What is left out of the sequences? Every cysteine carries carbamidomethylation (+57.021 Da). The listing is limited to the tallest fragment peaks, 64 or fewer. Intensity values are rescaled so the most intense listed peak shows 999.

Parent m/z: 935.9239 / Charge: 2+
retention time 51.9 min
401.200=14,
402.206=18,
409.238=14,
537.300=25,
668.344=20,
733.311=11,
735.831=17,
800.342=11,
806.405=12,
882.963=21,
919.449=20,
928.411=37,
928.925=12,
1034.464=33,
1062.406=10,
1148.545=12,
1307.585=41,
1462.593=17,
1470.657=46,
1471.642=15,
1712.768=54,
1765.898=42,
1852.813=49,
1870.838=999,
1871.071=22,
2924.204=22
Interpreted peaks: 409.238 = y3+ +YVK, 537.300 = y4+ +Q, 668.344 = y5+ +M, 919.449 = y7+ +NH, 1034.464 = y8+ +D, 1307.585 = y10+ +CL, 1470.657 = y11+ +Y, 735.831 = y11++, 800.342 = y12++ +E, 1712.768 = y13+ +L, 401.200 = b4+, 1462.593 = b12+, 1870.838 = parent+
Top candidate: SALEYCLDNHMQYVK
Conf.: near certain
Elemental formula: C81H123N21O26S2 | Calculated mass: 1869.8390 Da | Precursor error: -3.0 ppm | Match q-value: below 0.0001 | From protein: SE-cephalotoxin-like (LOC116055156, A0A8C9YIH3)

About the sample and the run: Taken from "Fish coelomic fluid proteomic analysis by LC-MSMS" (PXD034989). The sample was digested using trypsin. The measurements were made on timsTOF Pro.